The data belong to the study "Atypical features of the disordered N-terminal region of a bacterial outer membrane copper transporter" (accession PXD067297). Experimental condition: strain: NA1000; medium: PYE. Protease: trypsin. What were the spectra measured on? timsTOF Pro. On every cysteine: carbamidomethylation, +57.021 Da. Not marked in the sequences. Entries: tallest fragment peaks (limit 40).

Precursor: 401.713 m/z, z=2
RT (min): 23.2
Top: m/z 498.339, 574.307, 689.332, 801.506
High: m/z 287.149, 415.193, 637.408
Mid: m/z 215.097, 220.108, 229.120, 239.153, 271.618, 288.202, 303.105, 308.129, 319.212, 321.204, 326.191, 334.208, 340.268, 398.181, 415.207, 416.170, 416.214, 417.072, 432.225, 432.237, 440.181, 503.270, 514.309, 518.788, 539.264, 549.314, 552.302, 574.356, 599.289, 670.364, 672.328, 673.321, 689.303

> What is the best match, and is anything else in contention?
IDAAWAR, probability 0.95

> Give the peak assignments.
229.120,b2
415.207,y3-NH3
432.237,y3
503.270,y4
539.264,b5-H2O
574.307,y5
689.332,y6

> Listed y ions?
y3, y4, y5 and y6.